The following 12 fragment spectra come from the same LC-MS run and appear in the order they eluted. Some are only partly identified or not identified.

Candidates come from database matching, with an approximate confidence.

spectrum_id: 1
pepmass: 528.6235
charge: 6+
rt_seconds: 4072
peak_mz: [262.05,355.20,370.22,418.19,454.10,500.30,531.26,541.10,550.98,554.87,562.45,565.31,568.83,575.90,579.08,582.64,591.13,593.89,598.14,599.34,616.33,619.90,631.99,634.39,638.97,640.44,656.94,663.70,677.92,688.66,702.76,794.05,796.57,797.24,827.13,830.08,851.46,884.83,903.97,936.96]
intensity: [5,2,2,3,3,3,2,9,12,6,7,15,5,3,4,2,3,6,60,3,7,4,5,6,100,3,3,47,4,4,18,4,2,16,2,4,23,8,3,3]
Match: TASAHLKGGAKRVIISAPSKDAPMYVVGVNE
Certainty: 90%
Other possibilities: -
Chemical formula: C139H232N40O42S
Peak annotations: 262.05 is y2 | 418.19 is y4 | 500.30 is y5-NH3 | 616.33 is y6 | 797.24 is b24 3+ | 851.46 is b25 3+

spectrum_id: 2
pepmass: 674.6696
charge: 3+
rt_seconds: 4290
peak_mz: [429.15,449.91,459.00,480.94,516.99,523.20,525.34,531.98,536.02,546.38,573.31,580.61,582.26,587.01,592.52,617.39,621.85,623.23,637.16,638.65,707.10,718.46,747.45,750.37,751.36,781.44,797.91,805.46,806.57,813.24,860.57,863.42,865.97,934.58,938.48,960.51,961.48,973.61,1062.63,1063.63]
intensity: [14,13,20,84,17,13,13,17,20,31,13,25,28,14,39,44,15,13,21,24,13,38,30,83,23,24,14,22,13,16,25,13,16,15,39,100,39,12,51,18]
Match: RYLIATSEQPISAYHSGE
Certainty: 99%
Other possibilities: -
Chemical formula: C89H136N24O30
Peak annotations: 429.15 is y4 | 480.94 is y9 2+ | 531.98 is b9 2+ | 546.38 is b4 | 580.61 is b10 2+ | 617.39 is b5 | 637.16 is b11 2+ | 707.10 is b13-H2O 2+ | 718.46 is b6 | 750.37 is y7 | 751.36 is y7 isotope | 805.46 is b7 | 806.57 is b7 isotope | 863.42 is y8 | 865.97 is b15 2+ | 934.58 is b8 | 960.51 is y9 | 961.48 is y9 isotope | 1062.63 is b9 | 1063.63 is b9 isotope

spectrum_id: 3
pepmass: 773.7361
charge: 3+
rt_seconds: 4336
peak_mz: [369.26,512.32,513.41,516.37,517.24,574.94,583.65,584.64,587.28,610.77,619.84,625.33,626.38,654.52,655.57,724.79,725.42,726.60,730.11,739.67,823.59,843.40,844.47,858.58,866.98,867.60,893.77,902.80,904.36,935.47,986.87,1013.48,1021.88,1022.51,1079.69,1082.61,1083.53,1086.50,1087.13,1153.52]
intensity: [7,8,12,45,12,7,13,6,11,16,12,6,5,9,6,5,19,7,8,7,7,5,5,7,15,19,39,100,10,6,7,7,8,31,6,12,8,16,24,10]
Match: KLATVPSGGAAAAAAPAAAGGAAPAAEE
Certainty: 90%
Other possibilities: -
Chemical formula: C99H163N29O35
Peak annotations: 513.41 is b5 | 516.37 is y5 | 517.24 is y5 isotope | 574.94 is b14-H2O 2+ | 587.28 is y6 | 619.84 is b15 2+ | 730.11 is b18-H2O 2+ | 843.40 is y10 | 866.98 is b22 2+ | 893.77 is b23-H2O 2+ | 902.80 is b23 2+ | 935.47 is b11-H2O | 986.87 is b25 2+ | 1022.51 is b26 2+ | 1082.61 is y13 | 1083.53 is y13 isotope | 1086.50 is b27 2+ | 1153.52 is y14

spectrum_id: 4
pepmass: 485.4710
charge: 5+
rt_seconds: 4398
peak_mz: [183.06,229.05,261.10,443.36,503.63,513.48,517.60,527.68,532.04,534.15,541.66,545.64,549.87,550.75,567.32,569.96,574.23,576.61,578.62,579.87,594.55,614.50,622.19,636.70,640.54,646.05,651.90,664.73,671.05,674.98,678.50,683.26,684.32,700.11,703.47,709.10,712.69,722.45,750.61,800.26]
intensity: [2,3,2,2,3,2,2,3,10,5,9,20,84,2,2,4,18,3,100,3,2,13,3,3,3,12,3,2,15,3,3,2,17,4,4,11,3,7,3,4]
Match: LDANGILKVTAVEKTTGRSAHIE
Certainty: 99%
Other possibilities: -
Chemical formula: C104H179N31O35
Peak annotations: 229.05 is b2 | 261.10 is y2 | 567.32 is b6-NH3 | 614.50 is y17 3+ or y11 2+ | 646.05 is y18-H2O 3+ or y18-NH3 3+ | 671.05 is y19 3+ | 700.11 is y13 2+ | 709.10 is y20 3+ | 750.61 is y14 2+

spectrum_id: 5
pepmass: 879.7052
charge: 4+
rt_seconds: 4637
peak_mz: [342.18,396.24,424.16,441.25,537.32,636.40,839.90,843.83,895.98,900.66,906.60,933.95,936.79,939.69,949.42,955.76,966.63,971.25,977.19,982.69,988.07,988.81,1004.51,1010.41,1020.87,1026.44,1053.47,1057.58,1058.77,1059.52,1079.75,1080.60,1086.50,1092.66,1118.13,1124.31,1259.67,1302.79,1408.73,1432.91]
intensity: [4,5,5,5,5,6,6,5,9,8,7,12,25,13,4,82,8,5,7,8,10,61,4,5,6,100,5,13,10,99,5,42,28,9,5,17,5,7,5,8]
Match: AGNVVIVGGGDTATVAKKYGKEDALSHVSTGGGASLE
Certainty: 60%
Other possibilities: anything else - 40%
Peak annotations: 342.18 is b4 | 424.16 is b5-NH3 | 441.25 is b5 | 537.32 is b6-NH3 | 636.40 is b7-NH3 | 939.69 is y19 2+

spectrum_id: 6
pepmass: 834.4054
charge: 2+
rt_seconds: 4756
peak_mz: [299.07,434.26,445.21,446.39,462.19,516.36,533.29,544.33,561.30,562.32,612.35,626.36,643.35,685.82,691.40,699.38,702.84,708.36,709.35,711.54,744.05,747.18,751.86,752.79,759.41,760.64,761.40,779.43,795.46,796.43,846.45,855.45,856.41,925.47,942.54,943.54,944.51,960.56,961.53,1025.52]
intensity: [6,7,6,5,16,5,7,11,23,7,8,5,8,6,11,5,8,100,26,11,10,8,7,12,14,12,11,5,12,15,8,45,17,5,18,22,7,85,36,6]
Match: NSKGQQGLFPSNYVE
Certainty: 90%
Other possibilities: -
Chemical formula: C73H110N20O25
Peak annotations: 626.36 is b6-NH3 | 643.35 is b6 | 691.40 is y6-NH3 | 708.36 is y6 | 709.35 is y6 isotope | 711.54 is b13 2+ | 795.46 is b8-H2O | 796.43 is b8-NH3 | 855.45 is y7 | 856.41 is y7 isotope | 942.54 is b9-H2O | 943.54 is b9-NH3 | 944.51 is b9-NH3 isotope | 960.56 is b9 | 961.53 is b9 isotope | 1025.52 is y9

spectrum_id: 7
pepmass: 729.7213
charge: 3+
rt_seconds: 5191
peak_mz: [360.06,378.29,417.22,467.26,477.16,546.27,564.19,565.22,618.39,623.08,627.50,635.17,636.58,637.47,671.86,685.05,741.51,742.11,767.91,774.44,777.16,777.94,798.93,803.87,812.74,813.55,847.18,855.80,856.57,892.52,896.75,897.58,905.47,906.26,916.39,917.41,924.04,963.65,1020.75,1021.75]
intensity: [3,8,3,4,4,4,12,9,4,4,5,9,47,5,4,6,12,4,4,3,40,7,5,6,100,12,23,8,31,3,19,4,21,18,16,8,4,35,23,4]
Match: VKSTTVTRLDGLPLAASVDDE
Certainty: 90%
Other possibilities: -
Chemical formula: C93H159N25O35
Peak annotations: 360.06 is y3-H2O | 378.29 is y3 | 477.16 is y4 | 546.27 is y5-H2O | 564.19 is y5 | 635.17 is y6 | 636.58 is b12 2+ | 685.05 is b13 2+ | 741.51 is b14 2+ | 777.16 is b15 2+ | 812.74 is b16 2+ | 847.18 is b17-H2O 2+ | 896.75 is b18-H2O 2+ | 905.47 is b18 2+ | 916.39 is y9 | 917.41 is y9 isotope | 1020.75 is b20 2+

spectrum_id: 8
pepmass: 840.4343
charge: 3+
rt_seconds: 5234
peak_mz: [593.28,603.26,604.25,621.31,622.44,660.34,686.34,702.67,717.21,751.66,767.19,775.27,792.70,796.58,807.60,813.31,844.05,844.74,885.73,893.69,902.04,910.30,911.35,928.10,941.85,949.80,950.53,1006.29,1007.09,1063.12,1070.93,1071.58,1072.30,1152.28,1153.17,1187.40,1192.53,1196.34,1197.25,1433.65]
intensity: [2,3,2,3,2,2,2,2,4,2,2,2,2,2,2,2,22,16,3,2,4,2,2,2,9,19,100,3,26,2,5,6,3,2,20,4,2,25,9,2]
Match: KSYELPDGQVITIGNERFRAPE
Certainty: 90%
Other possibilities: -
Chemical formula: C111H175N31O36
Peak annotations: 603.26 is b5-H2O | 621.31 is b5 | 844.05 is y15 2+ | 941.85 is b17-H2O 2+ or y17-NH3 2+ | 949.80 is y17 2+ | 1070.93 is y19 2+ | 1196.34 is y21 2+

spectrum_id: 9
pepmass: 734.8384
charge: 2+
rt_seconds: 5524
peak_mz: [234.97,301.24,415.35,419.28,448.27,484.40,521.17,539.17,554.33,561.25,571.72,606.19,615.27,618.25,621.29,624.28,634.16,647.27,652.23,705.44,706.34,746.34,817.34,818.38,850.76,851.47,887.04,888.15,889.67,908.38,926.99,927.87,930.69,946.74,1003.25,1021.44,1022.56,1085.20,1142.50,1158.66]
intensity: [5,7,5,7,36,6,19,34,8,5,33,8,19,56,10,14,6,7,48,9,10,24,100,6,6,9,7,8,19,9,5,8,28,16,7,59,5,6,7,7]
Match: (-17.03)-QQSPDIAQGLHYE
Certainty: 99%
Other possibilities: -
Chemical formula: C64H93N17O23
Peak annotations: 448.27 is y3 | 521.17 is b5-H2O | 539.17 is b5 | 561.25 is y4 | 571.72 is y10 2+ | 615.27 is y11 2+ | 618.25 is y5 | 624.28 is a6 | 634.16 is b6-H2O | 652.23 is b6 | 705.44 is b7-H2O | 706.34 is b7-NH3 | 746.34 is y6 | 817.34 is y7 | 818.38 is y7 isotope | 851.47 is b8 | 908.38 is b9 | 1021.44 is b10 | 1022.56 is b10 isotope | 1142.50 is y10 | 1158.66 is b11

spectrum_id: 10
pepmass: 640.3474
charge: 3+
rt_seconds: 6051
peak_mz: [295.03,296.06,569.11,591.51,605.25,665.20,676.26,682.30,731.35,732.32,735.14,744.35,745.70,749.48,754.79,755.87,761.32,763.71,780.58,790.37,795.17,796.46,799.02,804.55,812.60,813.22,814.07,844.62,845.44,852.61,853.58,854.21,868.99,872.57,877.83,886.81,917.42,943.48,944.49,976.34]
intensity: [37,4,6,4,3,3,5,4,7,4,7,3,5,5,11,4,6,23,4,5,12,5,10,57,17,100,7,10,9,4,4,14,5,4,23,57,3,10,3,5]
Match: VITTSKTIVWNGPAGVFE
Certainty: 99%
Other possibilities: -
Chemical formula: C89H139N21O26
Peak annotations: 295.03 is y2 | 676.26 is y7 | 731.35 is b7 | 754.79 is b15-H2O 2+ or b15-NH3 2+ | 763.71 is b15 2+ | 790.37 is y8 | 813.22 is b16 2+ | 854.21 is y16 2+ | 877.83 is b17-H2O 2+ or b17-NH3 2+ | 886.81 is b17 2+ | 943.48 is b9 | 944.49 is b9 isotope | 976.34 is y9

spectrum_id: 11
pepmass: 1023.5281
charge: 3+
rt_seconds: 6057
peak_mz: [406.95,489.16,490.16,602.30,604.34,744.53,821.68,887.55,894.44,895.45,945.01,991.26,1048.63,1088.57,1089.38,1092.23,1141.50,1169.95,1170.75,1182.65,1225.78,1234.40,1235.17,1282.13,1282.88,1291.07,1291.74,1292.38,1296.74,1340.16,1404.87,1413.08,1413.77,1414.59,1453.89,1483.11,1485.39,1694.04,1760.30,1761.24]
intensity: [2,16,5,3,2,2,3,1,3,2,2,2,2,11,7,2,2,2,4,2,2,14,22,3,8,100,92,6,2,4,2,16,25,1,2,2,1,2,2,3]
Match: VFGAGTAALVSPVKAINYKGTEYEIPM(+15.99)PE
Certainty: 90%
Other possibilities: -
Chemical formula: C140H218N32O43S
Peak annotations: 489.16 is y4 | 490.16 is y4 isotope | 602.30 is y5 | 604.34 is b7 | 887.55 is b10 | 894.44 is y7 | 895.45 is y7 isotope | 1088.57 is b22 2+ | 1141.50 is y20 2+ | 1170.75 is b13 | 1234.40 is b24 2+ | 1291.07 is b25 2+ | 1291.74 is y11-H2O | 1413.08 is b27 2+

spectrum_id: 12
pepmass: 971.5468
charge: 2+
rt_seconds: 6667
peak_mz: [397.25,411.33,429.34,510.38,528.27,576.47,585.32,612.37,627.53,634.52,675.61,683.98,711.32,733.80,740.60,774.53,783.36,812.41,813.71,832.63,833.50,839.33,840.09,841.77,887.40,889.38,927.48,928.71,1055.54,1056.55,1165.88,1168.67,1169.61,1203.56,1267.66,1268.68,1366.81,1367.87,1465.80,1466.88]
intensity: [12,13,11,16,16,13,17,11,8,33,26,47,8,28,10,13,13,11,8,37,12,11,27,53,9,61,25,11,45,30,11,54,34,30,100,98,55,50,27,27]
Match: VTAALRVTDGALVVVDTIE
Certainty: 99%
Other possibilities: -
Chemical formula: C85H148N22O29
Peak annotations: 528.27 is b11 2+ | 612.37 is b6 | 634.52 is b13 2+ | 683.98 is b14 2+ | 711.32 is b7 | 774.53 is y7 | 812.41 is b8 | 887.40 is y8 | 927.48 is b9 | 1055.54 is b11 | 1056.55 is b11 isotope | 1168.67 is b12 | 1169.61 is b12 isotope | 1267.66 is b13 | 1268.68 is b13 isotope | 1366.81 is b14 | 1367.87 is b14 isotope | 1465.80 is b15 | 1466.88 is b15 isotope

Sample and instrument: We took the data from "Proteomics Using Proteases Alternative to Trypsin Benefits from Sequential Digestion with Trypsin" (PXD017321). Sample organism: Schizosaccharomyces pombe OY26. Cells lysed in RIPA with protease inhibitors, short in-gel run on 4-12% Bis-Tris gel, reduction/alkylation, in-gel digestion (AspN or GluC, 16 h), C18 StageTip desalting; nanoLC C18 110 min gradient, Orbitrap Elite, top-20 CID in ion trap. Sample details: strain: oy26; material: whole cell lysate; extract: in-gel digest with GluC. The peptides come from proteins digested with Glu-C. Instrument: LTQ Orbitrap Elite; fragmentation: CID. Fragment tolerance: 0.5 m/z.